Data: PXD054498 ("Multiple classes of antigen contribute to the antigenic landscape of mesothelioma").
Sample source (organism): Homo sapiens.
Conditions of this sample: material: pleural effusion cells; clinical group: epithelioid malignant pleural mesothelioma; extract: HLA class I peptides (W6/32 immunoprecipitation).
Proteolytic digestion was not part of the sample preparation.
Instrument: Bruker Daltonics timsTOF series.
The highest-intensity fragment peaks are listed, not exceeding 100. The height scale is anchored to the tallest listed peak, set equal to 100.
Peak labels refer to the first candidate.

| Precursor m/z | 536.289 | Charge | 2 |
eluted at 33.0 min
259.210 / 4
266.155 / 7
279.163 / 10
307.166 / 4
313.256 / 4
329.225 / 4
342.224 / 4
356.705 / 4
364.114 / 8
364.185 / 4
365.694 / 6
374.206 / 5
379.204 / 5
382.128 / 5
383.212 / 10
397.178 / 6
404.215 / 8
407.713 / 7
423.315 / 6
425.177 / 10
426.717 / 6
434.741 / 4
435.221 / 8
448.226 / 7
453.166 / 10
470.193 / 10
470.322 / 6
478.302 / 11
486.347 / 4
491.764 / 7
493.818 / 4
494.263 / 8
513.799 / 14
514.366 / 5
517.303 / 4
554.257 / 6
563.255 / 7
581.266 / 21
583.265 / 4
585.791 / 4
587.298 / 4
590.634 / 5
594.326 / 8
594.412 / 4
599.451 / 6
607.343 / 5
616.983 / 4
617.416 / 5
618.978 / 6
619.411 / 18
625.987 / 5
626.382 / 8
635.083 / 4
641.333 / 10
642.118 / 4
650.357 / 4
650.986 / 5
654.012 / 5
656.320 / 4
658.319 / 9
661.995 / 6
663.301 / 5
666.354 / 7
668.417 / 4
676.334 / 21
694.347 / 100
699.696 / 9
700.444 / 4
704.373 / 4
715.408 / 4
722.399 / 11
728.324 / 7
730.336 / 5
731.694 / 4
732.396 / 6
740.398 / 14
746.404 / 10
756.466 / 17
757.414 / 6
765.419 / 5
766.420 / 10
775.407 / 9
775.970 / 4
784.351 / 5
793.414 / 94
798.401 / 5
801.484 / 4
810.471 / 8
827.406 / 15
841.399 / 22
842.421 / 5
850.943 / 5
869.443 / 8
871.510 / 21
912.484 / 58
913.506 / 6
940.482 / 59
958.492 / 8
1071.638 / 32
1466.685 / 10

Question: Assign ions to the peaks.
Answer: 279.163 is y2+ | 382.128 is int. EDH | 425.177 is a4+ | 453.166 is b4+ | 491.764 is y8-H2O++ | 494.263 is int. DHKL | 563.255 is b5-H2O+ | 581.266 is b5+ | 619.411 is y5+ | 666.354 is a6+ | 676.334 is b6-H2O+ | 694.347 is b6+ | 756.466 is y6+ | 765.419 is a7+ | 775.407 is b7-H2O+ | 793.414 is b7+ | 871.510 is y7+ | 912.484 is a8+ | 940.482 is b8+

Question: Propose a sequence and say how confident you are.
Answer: AEDHKLVFL (99%)

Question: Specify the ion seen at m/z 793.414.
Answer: mz=793.414; ion=b7+; description=the first 7 residues (AEDHKLV), charge 1+

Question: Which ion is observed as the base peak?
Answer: That peak, m/z 694.347, is b6+: the first 6 residues (AEDHKL), charge 1+.

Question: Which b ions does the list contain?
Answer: b4, b5, b6, b7 and b8.